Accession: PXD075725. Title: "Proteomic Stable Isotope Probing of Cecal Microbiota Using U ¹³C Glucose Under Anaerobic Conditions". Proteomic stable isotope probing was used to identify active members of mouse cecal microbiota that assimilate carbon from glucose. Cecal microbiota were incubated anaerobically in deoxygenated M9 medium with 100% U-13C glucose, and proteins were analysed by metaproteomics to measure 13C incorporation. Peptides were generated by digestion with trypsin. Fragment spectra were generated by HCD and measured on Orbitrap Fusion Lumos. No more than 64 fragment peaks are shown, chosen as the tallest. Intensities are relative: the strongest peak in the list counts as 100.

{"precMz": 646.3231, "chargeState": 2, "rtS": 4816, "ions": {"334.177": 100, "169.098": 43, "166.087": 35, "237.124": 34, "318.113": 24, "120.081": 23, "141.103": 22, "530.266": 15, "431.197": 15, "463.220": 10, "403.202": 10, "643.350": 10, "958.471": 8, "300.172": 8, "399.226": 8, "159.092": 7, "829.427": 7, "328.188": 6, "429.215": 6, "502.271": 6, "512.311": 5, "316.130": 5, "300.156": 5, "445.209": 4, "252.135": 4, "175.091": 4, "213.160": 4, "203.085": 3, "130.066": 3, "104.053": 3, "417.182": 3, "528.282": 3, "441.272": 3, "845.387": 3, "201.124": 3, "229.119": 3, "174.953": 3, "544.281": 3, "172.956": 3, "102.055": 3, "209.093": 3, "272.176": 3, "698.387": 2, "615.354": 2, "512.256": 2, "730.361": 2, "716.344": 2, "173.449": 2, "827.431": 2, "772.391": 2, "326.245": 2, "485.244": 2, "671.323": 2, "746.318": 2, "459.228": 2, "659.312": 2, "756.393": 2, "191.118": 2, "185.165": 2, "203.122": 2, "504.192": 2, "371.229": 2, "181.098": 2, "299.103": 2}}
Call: MADLVLWEPAF
Confidence in the match: very strong, 99%
Mods: none
Precursor error: -0.2 ppm
Share of listed intensity explained: 87%
Backbone bonds with an ion: 9 of 10
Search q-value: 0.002
Neutral mass: 1290.632 Da
Cleavage: one end was not made by the enzyme
Order taken from the database: M1-A2
What each peak is:
102.055,immonium E
104.053,immonium M
120.081,immonium F
141.103,int. PA-CO
159.092,immonium W
166.087,y1
169.098,int. PA
175.091,a2
185.165,int. LV-CO
201.124,int. DL-CO
203.085,b2
213.160,int. LV
229.119,int. DL
237.124,y2
272.176,int. LW-CO
300.156,int. ADL
300.172,int. LW
316.130,int. WE
318.113,b3
326.245,int. LVL
328.188,int. DLV
334.177,y3
399.226,int. ADLV
403.202,a4
429.215,int. LWE
431.197,b4
441.272,int. DLVL
445.209,y4-H2O
463.220,y4
502.271,a5
512.256,b5-H2O
528.282,int. VLWE
530.266,b5
615.354,a6
643.350,b6
829.427,b7
958.471,b8